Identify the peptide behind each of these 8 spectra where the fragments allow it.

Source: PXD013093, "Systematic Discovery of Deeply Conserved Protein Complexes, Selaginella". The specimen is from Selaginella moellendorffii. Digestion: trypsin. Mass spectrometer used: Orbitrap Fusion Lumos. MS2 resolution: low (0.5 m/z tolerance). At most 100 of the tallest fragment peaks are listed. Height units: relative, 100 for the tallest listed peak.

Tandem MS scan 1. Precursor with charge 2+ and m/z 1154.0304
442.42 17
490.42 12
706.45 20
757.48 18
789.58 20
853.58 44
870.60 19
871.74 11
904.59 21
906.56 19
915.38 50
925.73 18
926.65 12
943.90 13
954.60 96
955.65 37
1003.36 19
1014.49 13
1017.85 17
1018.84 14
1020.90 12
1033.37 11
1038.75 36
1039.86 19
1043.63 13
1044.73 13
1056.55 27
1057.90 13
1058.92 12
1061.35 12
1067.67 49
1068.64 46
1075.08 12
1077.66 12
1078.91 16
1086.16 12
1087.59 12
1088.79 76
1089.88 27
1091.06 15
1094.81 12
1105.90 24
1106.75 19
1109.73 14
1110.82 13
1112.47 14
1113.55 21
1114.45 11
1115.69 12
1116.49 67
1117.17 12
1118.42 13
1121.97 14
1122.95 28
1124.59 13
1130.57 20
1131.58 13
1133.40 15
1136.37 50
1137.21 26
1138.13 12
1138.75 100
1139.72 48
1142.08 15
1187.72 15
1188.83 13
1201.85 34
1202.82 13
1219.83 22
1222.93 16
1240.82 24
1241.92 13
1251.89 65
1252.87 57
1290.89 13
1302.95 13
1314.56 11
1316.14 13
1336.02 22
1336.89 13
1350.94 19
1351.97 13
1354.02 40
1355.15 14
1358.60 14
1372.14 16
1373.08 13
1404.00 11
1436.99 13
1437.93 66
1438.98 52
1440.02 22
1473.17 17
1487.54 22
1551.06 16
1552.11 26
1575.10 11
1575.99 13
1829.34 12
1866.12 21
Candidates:
* MYM[+31.9898]ADIISVLALTM[+15.9949]SEEGER (60%)
* M[+31.9898]YMADIISVLALTM[+15.9949]SEEGER (25%)
The doubt is over which residue is modified.
Marked peaks, assuming the first: y4+ = 490.42, y6+ = 706.45, b6+ = 757.48, y7+ = 853.58, b7+ = 870.60, b7+ isotope = 871.74, y17++ = 925.73, y8+ = 954.60, y8+ isotope = 955.65, b9-H2O+ = 1038.75, b9-H2O+ isotope = 1039.86, b9+ = 1056.55, y9+ = 1067.67, y19++ = 1088.79, y10+ = 1138.75, y10+ isotope = 1139.72, b11+ = 1240.82, b11+ isotope = 1241.92, y11+ = 1251.89, y11+ isotope = 1252.87, y12+ = 1350.94, y12+ isotope = 1351.97, b12+ = 1354.02, b12+ isotope = 1355.15, b13-H2O+ = 1436.99, y13+ = 1437.93, y13+ isotope = 1438.98, y14+ = 1551.06

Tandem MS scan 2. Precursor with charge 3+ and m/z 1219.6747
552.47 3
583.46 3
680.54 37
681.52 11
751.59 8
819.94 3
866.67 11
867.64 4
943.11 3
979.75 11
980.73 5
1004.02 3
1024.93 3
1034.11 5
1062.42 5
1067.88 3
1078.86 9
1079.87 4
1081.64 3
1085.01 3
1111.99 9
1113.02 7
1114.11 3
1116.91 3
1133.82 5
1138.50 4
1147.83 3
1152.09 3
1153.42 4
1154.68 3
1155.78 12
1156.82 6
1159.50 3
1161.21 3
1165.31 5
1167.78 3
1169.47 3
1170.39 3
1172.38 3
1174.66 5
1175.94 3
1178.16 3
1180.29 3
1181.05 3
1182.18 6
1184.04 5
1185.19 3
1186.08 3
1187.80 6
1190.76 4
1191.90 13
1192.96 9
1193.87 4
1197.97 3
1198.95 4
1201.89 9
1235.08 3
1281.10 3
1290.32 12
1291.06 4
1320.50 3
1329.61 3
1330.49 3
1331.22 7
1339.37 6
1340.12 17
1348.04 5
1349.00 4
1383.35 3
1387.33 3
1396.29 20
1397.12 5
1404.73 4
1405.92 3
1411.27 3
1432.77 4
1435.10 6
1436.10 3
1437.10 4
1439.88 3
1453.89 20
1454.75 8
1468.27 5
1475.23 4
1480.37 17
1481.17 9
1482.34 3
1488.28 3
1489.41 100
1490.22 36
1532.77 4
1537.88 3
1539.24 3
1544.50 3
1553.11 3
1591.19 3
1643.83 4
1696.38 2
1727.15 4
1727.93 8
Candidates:
* VTRPVLGITFAPEQ[+0.9840]SVEQLGVSGVLVLDAPPGGPAGK (50%)
* VTRPVLGITFAPEQSVEQ[+0.9840]LGVSGVLVLDAPPGGPAGK (40%)
The doubt is over which residue is modified.
Marked peaks, assuming the first: y7+ = 583.46, y8+ = 680.54, y8+ isotope = 681.52, y9+ = 751.59, y10+ = 866.67, y10+ isotope = 867.64, y11+ = 979.75, y11+ isotope = 980.73, y12+ = 1078.86, y12+ isotope = 1079.87, b21++ = 1111.99, b11+ or b22++ = 1155.78, y13+ = 1191.90, y13+ isotope = 1192.96, b25++ = 1290.32, b26++ = 1340.12, y15+ = 1348.04, y15+ isotope = 1349.00, b27++ = 1396.29, y16+ = 1435.10, y16+ isotope = 1436.10, b28++ = 1453.89, b29-H2O++ = 1480.37, b29++ = 1489.41, y32++ = 1553.11, y18+ = 1591.19, b35++ = 1727.93

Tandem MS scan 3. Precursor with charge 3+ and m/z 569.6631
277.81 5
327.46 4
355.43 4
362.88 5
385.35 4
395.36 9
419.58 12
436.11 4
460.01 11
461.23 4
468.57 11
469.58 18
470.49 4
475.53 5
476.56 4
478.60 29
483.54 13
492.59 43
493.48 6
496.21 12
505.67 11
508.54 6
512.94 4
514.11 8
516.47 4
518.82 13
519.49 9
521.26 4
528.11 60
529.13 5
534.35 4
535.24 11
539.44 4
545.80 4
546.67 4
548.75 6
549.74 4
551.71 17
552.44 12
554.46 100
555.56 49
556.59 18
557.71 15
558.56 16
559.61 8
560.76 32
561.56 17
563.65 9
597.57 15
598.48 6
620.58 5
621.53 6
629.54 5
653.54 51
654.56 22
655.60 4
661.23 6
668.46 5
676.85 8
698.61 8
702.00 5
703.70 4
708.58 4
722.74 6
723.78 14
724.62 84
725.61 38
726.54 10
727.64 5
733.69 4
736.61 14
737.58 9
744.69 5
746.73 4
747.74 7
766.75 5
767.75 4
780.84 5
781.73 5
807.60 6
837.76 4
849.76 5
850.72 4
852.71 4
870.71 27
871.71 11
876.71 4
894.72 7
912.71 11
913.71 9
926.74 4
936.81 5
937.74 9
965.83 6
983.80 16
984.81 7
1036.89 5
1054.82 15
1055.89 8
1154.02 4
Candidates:
* KLILETN[+0.9840]GLAVPFYK (98%)
Marked peaks: b3+ = 355.43, y7++ = 419.58, b4+ = 468.57, b9-H2O++ = 483.54, b9++ = 492.59, y9++ = 505.67, b10++ = 528.11, y4+ = 554.46, y4+ isotope = 555.56, b5+ = 597.57, b5+ isotope = 598.48, y11++ = 620.58, y5+ = 653.54, y5+ isotope = 654.56, b6+ = 698.61, y6+ = 724.62, y6+ isotope = 725.61, y13++ = 733.69, y7+ = 837.76, b8+ = 870.71, b8+ isotope = 871.71, y8+ = 894.72, b9+ = 983.80, b9+ isotope = 984.81, b10+ = 1054.82, b10+ isotope = 1055.89

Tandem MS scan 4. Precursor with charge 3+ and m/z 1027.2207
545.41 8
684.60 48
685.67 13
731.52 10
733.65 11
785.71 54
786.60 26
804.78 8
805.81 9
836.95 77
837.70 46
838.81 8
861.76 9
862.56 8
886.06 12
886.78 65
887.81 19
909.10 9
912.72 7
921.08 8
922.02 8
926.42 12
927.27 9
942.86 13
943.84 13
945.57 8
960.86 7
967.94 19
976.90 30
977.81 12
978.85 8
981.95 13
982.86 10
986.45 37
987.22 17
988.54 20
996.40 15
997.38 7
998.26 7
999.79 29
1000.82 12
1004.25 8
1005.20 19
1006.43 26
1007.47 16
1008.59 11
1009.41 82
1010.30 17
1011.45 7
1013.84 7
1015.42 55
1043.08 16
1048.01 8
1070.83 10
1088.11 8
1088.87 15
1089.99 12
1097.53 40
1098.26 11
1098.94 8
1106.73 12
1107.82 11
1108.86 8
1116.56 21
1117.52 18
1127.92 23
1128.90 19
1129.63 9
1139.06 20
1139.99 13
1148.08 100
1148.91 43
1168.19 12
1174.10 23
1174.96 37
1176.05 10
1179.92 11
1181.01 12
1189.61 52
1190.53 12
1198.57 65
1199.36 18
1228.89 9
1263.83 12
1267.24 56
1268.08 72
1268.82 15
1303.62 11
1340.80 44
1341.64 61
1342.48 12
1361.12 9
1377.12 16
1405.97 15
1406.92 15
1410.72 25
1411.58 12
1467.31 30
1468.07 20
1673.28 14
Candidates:
* RDLYDSETALVGAFAGALTGALTTPLDVIK isolated at M+1 (90%)
Marked peaks: y6+ = 684.60, y6+ isotope = 685.67, y7+ = 785.71, y7+ isotope = 786.60, b15++ = 805.81, y8+ = 886.78, y8+ isotope = 887.81, b18++ = 926.42, b19++ = 976.90, y9+ = 999.79, y9+ isotope = 1000.82, b20++ = 1005.20, y10+ = 1070.83, b22++ = 1097.53, y11+ = 1127.92, y11+ isotope = 1128.90, b23++ = 1148.08, b24++ = 1198.57, y12+ = 1228.89, b11+ = 1263.83, b26++ or b12-NH3+ = 1303.62, b27++ = 1361.12, b28++ = 1410.72

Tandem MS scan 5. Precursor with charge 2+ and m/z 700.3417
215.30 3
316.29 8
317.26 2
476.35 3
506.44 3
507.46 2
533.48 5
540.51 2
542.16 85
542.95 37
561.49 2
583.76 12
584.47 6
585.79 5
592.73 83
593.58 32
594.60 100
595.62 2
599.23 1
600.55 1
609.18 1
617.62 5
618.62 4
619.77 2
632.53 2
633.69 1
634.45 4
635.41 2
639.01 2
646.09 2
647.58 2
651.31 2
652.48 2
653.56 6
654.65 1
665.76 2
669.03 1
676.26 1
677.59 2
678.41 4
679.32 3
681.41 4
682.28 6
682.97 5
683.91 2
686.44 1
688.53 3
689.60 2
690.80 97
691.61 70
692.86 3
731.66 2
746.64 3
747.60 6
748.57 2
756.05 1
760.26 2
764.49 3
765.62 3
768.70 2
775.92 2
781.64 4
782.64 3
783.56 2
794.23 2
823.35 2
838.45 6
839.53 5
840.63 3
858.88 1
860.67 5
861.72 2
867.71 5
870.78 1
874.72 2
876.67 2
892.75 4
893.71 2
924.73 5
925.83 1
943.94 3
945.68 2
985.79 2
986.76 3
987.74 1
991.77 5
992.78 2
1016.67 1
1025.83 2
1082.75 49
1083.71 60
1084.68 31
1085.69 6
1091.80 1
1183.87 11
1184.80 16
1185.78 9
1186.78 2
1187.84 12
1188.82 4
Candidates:
* TLTPFGFQSEDR isolated at M+2 (95%)
Marked peaks: b2+ = 215.30, b3+ = 316.29, y4+ = 506.44, y9++ = 542.16, y10-H2O++ = 583.76, y10++ = 592.73, y5+ = 634.45, precursor-H2O++ = 690.80, b7-H2O+ = 746.64, y6+ = 781.64, y7+ = 838.45, b8+ = 892.75, b8+ isotope = 893.71, y9+ = 1082.75, y10+ = 1183.87

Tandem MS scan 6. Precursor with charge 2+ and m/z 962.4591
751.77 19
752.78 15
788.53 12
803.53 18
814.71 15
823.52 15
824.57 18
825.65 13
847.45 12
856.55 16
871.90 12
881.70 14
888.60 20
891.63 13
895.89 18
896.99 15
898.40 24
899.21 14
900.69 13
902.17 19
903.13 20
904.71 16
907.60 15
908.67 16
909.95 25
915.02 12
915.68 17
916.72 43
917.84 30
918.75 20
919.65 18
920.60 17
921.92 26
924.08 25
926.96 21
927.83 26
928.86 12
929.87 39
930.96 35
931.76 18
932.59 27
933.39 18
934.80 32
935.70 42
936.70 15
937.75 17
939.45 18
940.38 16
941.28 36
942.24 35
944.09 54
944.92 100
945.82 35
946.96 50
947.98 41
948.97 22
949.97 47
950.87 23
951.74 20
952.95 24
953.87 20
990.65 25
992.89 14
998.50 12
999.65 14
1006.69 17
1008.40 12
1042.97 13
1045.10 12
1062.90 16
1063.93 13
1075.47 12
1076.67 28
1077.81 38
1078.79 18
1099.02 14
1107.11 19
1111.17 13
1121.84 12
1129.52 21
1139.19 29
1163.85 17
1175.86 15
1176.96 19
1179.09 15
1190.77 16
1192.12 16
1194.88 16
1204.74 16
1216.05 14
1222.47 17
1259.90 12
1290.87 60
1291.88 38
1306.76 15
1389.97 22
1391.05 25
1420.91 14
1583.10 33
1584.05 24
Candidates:
* EGYALVDLM[+15.9949]TGESEAPPK isolated at M+1 (45%)
Marked peaks: precursor-H2O++ = 952.95, b9+ = 1008.40, y12+ = 1290.87, y12+ isotope = 1291.88

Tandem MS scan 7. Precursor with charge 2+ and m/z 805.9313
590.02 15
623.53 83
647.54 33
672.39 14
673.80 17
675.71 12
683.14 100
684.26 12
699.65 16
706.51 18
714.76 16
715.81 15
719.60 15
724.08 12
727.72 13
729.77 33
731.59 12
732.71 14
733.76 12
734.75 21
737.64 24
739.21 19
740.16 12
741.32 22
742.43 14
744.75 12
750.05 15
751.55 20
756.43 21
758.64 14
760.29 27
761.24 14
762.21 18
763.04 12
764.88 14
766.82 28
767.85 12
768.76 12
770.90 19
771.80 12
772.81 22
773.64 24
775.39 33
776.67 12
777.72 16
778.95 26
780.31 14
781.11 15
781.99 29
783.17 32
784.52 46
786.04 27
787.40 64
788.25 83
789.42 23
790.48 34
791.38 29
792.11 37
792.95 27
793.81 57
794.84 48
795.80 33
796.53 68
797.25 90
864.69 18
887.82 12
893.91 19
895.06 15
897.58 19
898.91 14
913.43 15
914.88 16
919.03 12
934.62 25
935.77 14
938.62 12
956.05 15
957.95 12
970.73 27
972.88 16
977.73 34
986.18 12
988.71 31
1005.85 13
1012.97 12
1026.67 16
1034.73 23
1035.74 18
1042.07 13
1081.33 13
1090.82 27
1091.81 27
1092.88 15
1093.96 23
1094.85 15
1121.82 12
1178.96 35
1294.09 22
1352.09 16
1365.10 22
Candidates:
* FVAN[+0.9840]GSGLLQPHELK (98%)
Marked peaks: y5+ = 623.53, y12++ = 647.54, y13++ = 683.14, y6+ = 751.55, precursor-H2O++ = 797.25, y7+ = 864.69, b10-H2O+ = 970.73, y8+ = 977.73, b10+ = 988.71, y9+ = 1034.73, y9+ isotope = 1035.74, y10+ = 1121.82, y11+ = 1178.96

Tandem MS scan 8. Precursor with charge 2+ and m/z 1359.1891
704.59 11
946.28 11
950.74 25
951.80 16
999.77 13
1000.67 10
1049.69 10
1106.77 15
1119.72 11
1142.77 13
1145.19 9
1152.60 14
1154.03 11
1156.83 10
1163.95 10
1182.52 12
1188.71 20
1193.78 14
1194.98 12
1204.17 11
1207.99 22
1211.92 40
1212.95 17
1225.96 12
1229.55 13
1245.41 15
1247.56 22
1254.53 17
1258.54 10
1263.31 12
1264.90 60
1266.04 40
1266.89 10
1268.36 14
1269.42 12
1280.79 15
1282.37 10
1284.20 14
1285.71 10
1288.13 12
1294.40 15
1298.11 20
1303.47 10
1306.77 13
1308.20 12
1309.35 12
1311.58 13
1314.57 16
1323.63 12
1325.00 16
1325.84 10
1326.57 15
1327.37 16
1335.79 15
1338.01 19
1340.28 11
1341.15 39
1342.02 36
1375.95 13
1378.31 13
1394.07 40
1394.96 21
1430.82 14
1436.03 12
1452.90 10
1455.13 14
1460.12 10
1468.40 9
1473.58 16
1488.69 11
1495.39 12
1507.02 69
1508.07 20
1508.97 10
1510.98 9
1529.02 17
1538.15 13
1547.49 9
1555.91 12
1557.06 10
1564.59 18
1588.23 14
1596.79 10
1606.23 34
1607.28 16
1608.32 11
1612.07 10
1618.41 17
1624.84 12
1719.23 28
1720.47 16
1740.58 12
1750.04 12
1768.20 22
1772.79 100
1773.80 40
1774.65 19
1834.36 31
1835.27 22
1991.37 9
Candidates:
* LPW[+31.9898]GELGVDLVIEGTGVFVDQEGAGK (85%)
Marked peaks: y7+ = 704.59, y9+ = 950.74, y9+ isotope = 951.80, b9+ = 999.77, y10+ = 1049.69, y11+ = 1106.77, y12+ = 1207.99, b11+ = 1211.92, b11+ isotope = 1212.95, y24++ = 1254.53, y13+ = 1264.90, y13+ isotope = 1266.04, b12+ = 1325.00, b12+ isotope = 1325.84, y14-H2O+ = 1375.95, y14+ = 1394.07, y14+ isotope = 1394.96, b13-H2O+ = 1436.03, y15+ = 1507.02, y15+ isotope = 1508.07, b14+ = 1510.98, y16+ = 1606.23, y16+ isotope = 1607.28, b15+ = 1612.07, y17+ = 1719.23, b17+ = 1768.20, y18+ = 1834.36, y18+ isotope = 1835.27